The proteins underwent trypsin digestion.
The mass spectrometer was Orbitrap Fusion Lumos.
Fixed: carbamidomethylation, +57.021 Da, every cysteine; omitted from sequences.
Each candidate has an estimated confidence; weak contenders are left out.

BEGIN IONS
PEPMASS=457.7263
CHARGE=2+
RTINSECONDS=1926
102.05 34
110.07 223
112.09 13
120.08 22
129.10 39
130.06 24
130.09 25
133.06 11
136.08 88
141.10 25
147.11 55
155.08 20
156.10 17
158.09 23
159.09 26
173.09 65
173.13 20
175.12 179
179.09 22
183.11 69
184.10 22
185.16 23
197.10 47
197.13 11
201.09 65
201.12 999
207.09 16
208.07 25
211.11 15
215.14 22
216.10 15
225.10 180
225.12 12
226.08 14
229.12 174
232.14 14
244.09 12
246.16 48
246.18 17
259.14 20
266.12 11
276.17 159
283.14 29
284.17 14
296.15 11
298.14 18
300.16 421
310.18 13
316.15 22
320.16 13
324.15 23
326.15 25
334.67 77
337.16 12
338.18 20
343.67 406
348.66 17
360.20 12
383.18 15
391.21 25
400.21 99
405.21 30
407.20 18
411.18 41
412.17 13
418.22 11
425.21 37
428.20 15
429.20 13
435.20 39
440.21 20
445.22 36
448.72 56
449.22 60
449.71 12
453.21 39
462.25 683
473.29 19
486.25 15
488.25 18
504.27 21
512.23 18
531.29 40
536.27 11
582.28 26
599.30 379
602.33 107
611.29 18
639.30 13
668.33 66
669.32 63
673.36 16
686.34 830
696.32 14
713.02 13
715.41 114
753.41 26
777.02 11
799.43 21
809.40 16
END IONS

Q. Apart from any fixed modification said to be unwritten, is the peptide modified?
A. None to report.

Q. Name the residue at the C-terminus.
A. R = arginine.

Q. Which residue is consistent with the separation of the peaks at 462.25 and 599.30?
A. A residue mass of 137.06, that of histidine (H), matches the observed gap of 137.05.

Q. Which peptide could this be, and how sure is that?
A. DLSHWTR, secure, 99%

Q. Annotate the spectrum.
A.
ion	m/z
y1 +R	175.12
y2 +T	276.17
y3 +W	462.25
y4 +H	599.30
y4^2	300.16
y5 +S	686.34
y5^2	343.67
y6 +L	799.43
y6^2	400.21
b2 +DL	229.12
b3 +S	316.15
b4 +H	453.21
y1-NH3	158.09
y2-NH3	259.14
y3-NH3	445.22
y4-NH3	582.28
y5-H2O	668.33
y5-H2O^2	334.67
y6-H2O^2	391.21
b2-H2O	211.11
b3-H2O	298.14
b4-H2O	435.20
a2	201.12
a4	425.21
p-H2O^2	448.72
int SH-CO	197.10
int SH-H2O	207.09
int SH	225.10
int HW	324.15
int LSH	338.18
int SHW	411.18
int SHWT	512.23
H immonium	110.07
R-NH3 immonium	112.09
W immonium	159.09
p-H2O^2+i	449.22

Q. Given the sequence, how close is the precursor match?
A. A theoretical m/z of 457.7276 puts the error at -2.8 ppm.